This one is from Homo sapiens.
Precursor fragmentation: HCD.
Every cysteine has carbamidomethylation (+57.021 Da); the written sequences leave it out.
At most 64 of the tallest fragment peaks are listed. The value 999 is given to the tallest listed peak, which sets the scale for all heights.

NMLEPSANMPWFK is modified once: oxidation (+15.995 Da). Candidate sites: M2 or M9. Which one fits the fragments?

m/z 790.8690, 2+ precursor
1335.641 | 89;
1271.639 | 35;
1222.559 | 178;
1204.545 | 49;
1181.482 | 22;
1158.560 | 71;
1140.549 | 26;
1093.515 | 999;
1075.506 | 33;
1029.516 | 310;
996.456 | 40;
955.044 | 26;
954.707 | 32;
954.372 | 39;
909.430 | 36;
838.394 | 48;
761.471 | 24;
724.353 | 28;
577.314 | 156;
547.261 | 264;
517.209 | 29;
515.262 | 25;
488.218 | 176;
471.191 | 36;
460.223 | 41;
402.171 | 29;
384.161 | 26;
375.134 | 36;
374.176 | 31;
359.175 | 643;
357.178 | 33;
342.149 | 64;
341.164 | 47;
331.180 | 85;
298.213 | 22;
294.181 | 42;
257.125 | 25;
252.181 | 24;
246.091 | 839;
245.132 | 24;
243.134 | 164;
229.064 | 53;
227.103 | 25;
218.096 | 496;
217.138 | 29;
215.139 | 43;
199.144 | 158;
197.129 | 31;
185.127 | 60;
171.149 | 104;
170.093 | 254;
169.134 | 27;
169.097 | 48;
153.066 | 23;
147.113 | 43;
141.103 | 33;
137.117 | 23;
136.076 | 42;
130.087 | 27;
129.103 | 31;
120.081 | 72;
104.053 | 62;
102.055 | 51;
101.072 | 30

M9 carries the modification: NMLEPSANM(ox)PWFK. The assignment to M9 agrees with b(2) at 246.091, b(3) at 359.175 and y(9) at 1093.515, while the assignment to M2 does not.

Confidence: 99%
Matched peaks: 1093.515 (y(9)), 246.091 (b(2)), 359.175 (b(3)), 218.096 (a(2)), 1029.516 (y(9)-CH4SO), 547.261 (y(9)(2+)), 1222.559 (y(10)), 488.218 (b(4)), 243.134 (LE internal), 577.314 (y(4)), 1335.641 (y(11)), 331.180 (a(3)), 120.081 (Imm-F), 1158.560 (y(10)-CH4SO), 342.149 (b(3)-NH3), 104.053 (Imm-M), 229.064 (b(2)-NH3), 102.055 (Imm-E), 1204.545 (y(10)-H2O), 838.394 (y(6)), 341.164 (b(3)-H2O), 147.113 (y(1)), 215.139 (LE-CO internal), 294.181 (y(2)), 460.223 (a(4)), 996.456 (y(8)), 909.430 (y(7)), 471.191 (b(4)-NH3), 1271.639 (y(11)-CH4SO), 1075.506 (y(9)-H2O), 374.176 (MLE internal), 129.103 (y(1)-H2O), 517.209 (PSANM(ox) internal), 217.138 (ML-CO internal), 724.353 (y(5)), 130.087 (y(1)-NH3), 515.262 (y(9)-CH4SO(2+)), 227.103 (EP internal), 245.132 (ML internal)